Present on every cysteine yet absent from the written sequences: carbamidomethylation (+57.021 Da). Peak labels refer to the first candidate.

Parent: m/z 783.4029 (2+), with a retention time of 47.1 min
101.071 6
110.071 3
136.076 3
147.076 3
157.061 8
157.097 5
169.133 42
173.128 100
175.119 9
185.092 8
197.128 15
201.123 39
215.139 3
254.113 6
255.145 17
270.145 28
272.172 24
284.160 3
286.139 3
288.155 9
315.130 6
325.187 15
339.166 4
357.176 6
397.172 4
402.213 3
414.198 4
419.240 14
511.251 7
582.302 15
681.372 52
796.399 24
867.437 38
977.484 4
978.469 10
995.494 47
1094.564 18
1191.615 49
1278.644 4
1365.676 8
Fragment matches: imm(Q) (101.071), imm(Y) (136.076), int SP-CO (157.097), int PV-CO (169.133), a2 (173.128), y1 (175.119), int SP (185.092), int PV (197.128), b2 (201.123), y2-NH3 (255.145), b3-H2O (270.145), y2 (272.172), int SPV (284.160), int ADV (286.139), b3 (288.155), int QAD (315.130), int PVQ (325.187), b4-H2O (357.176), y3-NH3 (402.213), int VQAD (414.198), y3 (419.240), int PVQAD (511.251), y4 (582.302), y5 (681.372), y6 (796.399), y7 (867.437), y8-H2O (977.484), y8-NH3 (978.469), y8 (995.494), y9 (1094.564), y10 (1191.615), y11 (1278.644), y12 (1365.676)
Match: SLSSPVQADVYFPR (prob. 99%)
Mods: none
Theoretical neutral mass: 1564.7886 Da
Share of listed intensity explained: 95%
Organism: Homo sapiens
Precursor neutral mass: 1564.791 Da
Order not shown by the fragments: S1-L2

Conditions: The sample was sourced from Homo sapiens. Fragmentation = HCD.